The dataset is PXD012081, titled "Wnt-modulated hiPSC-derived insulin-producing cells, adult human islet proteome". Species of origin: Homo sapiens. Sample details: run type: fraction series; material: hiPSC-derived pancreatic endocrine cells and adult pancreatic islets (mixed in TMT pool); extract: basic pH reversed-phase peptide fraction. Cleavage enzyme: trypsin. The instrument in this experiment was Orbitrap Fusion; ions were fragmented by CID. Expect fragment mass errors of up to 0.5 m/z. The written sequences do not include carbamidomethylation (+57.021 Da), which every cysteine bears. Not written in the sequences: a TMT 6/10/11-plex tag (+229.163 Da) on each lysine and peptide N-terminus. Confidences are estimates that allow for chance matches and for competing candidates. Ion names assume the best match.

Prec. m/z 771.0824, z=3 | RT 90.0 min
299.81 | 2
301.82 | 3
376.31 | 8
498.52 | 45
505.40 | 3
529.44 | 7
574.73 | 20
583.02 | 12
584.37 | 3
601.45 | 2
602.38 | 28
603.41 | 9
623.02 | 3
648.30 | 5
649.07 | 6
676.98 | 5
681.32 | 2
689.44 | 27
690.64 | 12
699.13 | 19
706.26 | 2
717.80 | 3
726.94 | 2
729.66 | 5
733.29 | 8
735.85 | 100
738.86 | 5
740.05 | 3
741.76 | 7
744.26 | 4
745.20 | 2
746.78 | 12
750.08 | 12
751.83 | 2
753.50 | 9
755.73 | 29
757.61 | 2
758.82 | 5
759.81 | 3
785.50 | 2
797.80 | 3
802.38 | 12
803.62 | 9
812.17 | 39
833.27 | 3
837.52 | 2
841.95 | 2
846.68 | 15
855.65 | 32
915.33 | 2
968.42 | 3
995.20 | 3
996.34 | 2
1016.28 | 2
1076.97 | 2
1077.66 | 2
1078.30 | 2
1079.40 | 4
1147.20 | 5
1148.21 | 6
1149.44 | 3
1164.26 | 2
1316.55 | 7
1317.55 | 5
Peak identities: 376.31 -> y1 +K; 602.38 -> y3 +PE; 689.44 -> y4 +S; 802.38 -> y5 +L; 498.52 -> b6(2+); 648.30 -> b9(2+) +GNE; 699.13 -> b10(2+) +T; 755.73 -> b11(2+) +L; 812.17 -> b12(2+) +L; 855.65 -> b13(2+) +S; 785.50 -> y5-17; 574.73 -> b8-18(2+); 746.78 -> b11-18(2+) or b11-17(2+); 846.68 -> y13(2+) or b13-18(2+); 603.41 -> y3+i; 690.64 -> y4+i
Potential peptides:
* FRSPYDGNETLLSPEK, 99%
PTMs: only the fixed ones
Formula: C98[13C]8H165N23[15N]2O32
Precursor error: -0.3 ppm
From protein: Queuine tRNA-ribosyltransferase catalytic subunit 1 (QTRT1, Q9BXR0)
Precursor neutral mass: 2310.225 Da
Order not shown by the fragments: F1-D6, G7-E9, P14-E15